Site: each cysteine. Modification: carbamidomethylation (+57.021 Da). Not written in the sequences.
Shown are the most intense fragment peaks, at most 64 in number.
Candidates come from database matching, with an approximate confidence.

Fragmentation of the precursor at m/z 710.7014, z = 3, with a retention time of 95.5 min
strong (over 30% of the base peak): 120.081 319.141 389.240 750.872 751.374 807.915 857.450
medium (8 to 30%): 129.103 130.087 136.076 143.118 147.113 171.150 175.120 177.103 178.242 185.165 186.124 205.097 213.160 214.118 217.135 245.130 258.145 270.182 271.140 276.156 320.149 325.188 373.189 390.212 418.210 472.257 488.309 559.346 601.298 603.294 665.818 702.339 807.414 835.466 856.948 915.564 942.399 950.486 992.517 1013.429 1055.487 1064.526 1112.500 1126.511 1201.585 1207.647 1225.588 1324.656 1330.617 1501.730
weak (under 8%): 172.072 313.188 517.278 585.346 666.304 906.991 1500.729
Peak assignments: {"immonium F": 120.081, "y1-H2O": 129.103, "y1-NH3": 130.087, "y1": 147.113, "int GN": 172.072, "a2": 177.103, "int VL-CO": 185.165, "int NV-CO": 186.124, "b2": 205.097, "int VL": 213.160, "int NV": 214.118, "y2-H2O": 258.145, "int VLG": 270.182, "int GNV": 271.140, "y2": 276.156, "int NVV": 313.188, "b3": 319.141, "y3": 389.240, "a4": 390.212, "b4": 418.210, "y4": 488.309, "b5": 517.278, "y5": 559.346, "y10²⁺": 601.298, "y11²⁺": 665.818, "y13²⁺": 750.872, "y13²⁺ isotope": 751.374, "y14²⁺": 807.414, "y14²⁺ isotope": 807.915, "y15²⁺": 856.948, "y15²⁺ isotope": 857.450, "y8": 950.486, "y9": 1064.526, "y10": 1201.585, "y13": 1500.729, "y13 isotope": 1501.730}
Matches: {"FGNVVLGIEHNDFEAVLEK": 0.99}
Chemical formula: C97H148N24O30; Theoretical neutral mass: 2129.0793 Da; Precursor mass error: +1.4 ppm; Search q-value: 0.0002; Neutral mass: 2129.082 Da; Stretches of unproven order: F1-G2, G7-I8, D12-E14

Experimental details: The sample was obtained from Moorella thermoacetica ATCC 39073. Sample details: strain: ATCC 39073. Cleaved with trypsin. Which instrument and fragmentation? Orbitrap Fusion Lumos and HCD.